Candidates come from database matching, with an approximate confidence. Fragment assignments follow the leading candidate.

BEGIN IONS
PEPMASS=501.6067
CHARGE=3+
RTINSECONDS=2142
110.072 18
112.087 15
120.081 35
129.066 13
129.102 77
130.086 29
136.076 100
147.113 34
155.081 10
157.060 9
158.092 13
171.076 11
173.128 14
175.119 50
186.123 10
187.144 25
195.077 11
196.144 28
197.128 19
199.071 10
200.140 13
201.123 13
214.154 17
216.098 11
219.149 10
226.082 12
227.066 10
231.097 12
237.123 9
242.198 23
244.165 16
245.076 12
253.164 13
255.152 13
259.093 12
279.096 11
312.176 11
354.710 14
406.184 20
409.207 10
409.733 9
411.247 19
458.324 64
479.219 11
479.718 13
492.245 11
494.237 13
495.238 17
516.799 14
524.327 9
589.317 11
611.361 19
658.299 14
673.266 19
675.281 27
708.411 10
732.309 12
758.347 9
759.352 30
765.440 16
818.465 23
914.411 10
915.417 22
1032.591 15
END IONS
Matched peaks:
  129.102 y1-H2O
  130.086 y1-NH3
  147.113 y1
  216.098 a2
  226.082 b2-H2O
  227.066 b2-NH3
  409.733 y7++
  516.799 y9++
  589.317 y5
  818.465 y7
  1032.591 y9
Candidates: {"NENITITKEEALK": 0.90}
Calculated mass: 1501.7988 Da | Backbone bonds with an ion: 4 of 12 | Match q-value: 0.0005

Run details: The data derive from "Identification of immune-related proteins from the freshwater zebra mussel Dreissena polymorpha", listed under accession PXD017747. The biological source of the sample is Dreissena polymorpha. The enzyme used for digestion was trypsin. The instrument used was Q Exactive HF.